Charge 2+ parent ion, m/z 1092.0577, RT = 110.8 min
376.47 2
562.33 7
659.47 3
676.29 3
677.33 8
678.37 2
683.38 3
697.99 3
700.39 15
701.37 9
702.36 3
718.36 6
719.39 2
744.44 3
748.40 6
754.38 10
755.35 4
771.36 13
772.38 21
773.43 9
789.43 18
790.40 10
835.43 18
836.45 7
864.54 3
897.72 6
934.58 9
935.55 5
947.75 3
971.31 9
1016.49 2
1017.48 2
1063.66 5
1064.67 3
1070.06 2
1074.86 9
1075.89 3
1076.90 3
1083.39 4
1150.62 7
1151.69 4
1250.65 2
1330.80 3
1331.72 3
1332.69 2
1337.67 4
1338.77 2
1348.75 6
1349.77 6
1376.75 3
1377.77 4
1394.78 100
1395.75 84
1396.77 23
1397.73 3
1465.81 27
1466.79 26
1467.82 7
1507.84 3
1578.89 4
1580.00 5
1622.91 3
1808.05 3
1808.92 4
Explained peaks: 562.33 -> y_3 | 677.33 -> y_4 | 748.40 -> y_5 | 835.43 -> y_6 | 934.58 -> y_7 | 1063.66 -> y_8 | 1150.62 -> y_9 | 1394.78 -> y_11 | 697.99 -> y_11^2+ | 1465.81 -> y_12 | 1578.89 -> y_13 | 897.72 -> y_15^2+ | 971.31 -> y_16^2+ | 718.36 -> b_6 | 789.43 -> b_7 | 1348.75 -> b_12 | 1376.75 -> y_11-H2O | 1377.77 -> y_11-NH3 | 700.39 -> b_6-H2O | 771.36 -> b_7-H2O | 772.38 -> b_7-NH3 | 1016.49 -> b_9-NH3 | 1330.80 -> b_12-H2O | 1331.72 -> b_12-NH3 | 678.37 -> y_4 iso1 | 719.39 -> b_6 iso1 | 773.43 -> b_7-NH3 iso1 | 790.40 -> b_7 iso1 | 836.45 -> y_6 iso1 | 935.55 -> y_7 iso1 | 1064.67 -> y_8 iso1 | 1151.69 -> y_9 iso1 | 1332.69 -> b_12-NH3 iso1 | 1349.77 -> b_12 iso1 | 1395.75 -> y_11 iso1 | 1466.79 -> y_12 iso1 | 1580.00 -> y_13 iso1
Likeliest peptide: EIFTNLAPFSEVSADGEK[TMT6plex] [99%]
Mods: a TMT 6/10/11-plex tag on K18; Molecular formula: C95[13C]4H152N21[15N]O33; Backbone bonds with an ion: 12 of 17; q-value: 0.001; Neutral mass: 2182.101 Da

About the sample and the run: The material is from Homo sapiens. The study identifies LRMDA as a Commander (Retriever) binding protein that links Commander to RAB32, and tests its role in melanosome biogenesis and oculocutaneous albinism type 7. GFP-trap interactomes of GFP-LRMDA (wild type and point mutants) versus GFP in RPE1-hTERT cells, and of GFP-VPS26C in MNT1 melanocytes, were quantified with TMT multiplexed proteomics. Recorded for this sample: material: GFP-trap pulldown from cultured cells; treatment: GFP-trap pull-down; method: TMT 10plex, high-pH fractionated, SPS-MS3, Proteome Discoverer result file. Protease for the digest: trypsin. Tandem mass spectra were obtained by CID. Fragment tolerance: 0.5 m/z.